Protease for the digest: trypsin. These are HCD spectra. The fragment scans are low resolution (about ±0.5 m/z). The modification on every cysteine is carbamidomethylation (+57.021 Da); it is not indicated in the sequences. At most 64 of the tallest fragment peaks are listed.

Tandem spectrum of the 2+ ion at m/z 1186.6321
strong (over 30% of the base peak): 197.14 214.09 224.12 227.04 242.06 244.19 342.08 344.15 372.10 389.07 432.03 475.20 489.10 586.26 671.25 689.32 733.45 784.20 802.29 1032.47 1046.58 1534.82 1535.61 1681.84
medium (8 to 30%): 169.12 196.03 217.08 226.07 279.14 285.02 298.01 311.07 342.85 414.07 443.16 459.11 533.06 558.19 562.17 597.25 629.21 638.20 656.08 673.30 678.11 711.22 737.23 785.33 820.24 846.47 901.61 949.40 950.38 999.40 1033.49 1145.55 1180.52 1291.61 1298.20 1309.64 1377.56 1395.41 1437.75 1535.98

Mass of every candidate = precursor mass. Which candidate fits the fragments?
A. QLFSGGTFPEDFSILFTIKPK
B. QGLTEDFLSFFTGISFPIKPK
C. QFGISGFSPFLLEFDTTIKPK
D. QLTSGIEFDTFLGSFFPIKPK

A.

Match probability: 99%
Fragment annotation:
a2	214.09
b2-H2O	224.12
y2-H2O	226.07
b2	242.06
y2	244.19
y3	372.10
b3	389.07
b4-NH3	459.11
b5	533.06
a6	562.17
y5	586.26
y10++	597.25
b7-H2O	673.30
y6	733.45
b8-H2O	820.24
y7	846.47
y17++	949.40
y9	1046.58
y11-NH3	1291.61
b12-NH3	1309.64
b13-H2O	1395.41
y12	1437.75
y13	1534.82
y14	1681.84